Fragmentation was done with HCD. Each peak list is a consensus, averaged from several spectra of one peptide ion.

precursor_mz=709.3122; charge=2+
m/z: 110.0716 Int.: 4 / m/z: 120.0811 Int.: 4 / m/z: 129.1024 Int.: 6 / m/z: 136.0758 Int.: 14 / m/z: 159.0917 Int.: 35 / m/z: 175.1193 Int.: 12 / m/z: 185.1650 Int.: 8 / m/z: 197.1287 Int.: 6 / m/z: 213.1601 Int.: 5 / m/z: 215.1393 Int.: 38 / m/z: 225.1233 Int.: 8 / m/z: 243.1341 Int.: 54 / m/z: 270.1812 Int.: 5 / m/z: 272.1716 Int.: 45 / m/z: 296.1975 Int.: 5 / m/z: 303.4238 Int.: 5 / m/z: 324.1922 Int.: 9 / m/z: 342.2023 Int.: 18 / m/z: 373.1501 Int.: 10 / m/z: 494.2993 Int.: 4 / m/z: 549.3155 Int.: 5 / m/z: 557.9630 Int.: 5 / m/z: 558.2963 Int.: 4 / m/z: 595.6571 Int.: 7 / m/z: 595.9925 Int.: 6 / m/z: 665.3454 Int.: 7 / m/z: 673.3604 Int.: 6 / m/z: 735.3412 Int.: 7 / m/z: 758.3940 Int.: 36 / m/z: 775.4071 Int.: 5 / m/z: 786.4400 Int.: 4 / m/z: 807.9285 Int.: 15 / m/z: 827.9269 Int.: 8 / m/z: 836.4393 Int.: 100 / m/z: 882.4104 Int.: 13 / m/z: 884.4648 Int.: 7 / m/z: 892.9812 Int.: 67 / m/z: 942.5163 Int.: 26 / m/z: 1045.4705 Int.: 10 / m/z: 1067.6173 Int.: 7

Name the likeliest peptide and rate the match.
DAWYFANYDPR
Probability: 99%
Alternative assignments: none found

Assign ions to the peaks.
{"120.0811": "F immonium", "136.0758": "Y immonium", "159.0917": "W immonium", "175.1193": "y1", "272.1716": "y2", "373.1501": "b3", "735.3412": "y6", "882.4104": "y7", "1045.4705": "y8"}

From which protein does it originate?
Putative uncharacterized protein ExoD (exoD, P75717), residues 29 to 39.